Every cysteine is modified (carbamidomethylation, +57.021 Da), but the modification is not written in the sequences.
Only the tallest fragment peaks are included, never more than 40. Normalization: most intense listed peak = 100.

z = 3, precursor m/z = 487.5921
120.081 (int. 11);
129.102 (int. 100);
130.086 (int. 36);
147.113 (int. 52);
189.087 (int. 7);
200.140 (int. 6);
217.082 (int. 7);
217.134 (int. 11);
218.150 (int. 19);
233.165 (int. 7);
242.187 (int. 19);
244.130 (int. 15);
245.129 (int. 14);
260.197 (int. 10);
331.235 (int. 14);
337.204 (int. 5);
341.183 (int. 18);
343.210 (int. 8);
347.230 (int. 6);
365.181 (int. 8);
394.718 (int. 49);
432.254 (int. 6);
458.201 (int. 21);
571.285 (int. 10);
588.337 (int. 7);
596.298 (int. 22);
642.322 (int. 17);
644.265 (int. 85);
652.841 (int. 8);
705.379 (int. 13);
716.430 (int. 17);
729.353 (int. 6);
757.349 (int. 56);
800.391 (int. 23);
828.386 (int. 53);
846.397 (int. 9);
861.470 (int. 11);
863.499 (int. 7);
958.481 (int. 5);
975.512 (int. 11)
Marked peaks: no assignments
Putative peptide: unassigned

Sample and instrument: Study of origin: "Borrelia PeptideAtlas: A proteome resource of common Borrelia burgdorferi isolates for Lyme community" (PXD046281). The sample comes from Borreliella burgdorferi. Recorded for this sample: run type: fraction series; strain: B31-5A4; extract: total proteome, high pH reversed-phase fractionation; fraction: fraction 8.